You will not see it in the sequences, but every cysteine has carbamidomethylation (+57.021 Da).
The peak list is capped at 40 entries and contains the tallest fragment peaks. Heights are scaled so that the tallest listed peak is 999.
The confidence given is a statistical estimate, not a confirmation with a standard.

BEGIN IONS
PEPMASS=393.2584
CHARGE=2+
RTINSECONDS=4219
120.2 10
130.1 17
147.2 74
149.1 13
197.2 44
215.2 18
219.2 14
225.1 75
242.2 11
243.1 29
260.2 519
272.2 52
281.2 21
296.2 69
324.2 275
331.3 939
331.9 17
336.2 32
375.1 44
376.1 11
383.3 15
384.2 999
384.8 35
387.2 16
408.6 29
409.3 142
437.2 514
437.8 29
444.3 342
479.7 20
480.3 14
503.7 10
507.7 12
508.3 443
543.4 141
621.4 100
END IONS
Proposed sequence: ELVLALK, high
Chemical formula: C37H68N8O10; Calculated mass: 784.5058 Da; Explained intensity: 88%; Backbone bonds with an ion: 5 of 6
Fragment ions: y1 147.2, y2 260.2, y3 331.3, y4 444.3, y5 543.4, y5++ 272.2, b2 243.1, b2-H2O 225.1, b3-H2O 324.2, b4-H2O 437.2, b5-H2O 508.3, b6-H2O 621.4, prec-H2O++ 384.2

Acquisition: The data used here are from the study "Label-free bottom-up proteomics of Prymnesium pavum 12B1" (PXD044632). Taxonomy: Prymnesium parvum. Sample conditions: strain: 12B1; material: lyophilized cell pellet; extract: tryptic peptides (urea/SDS lysate). The peptides come from proteins digested with trypsin. Spectra were acquired by CID fragmentation; the instrument was Orbitrap Fusion. Fragments were measured at unit resolution, so match them within 0.5 m/z.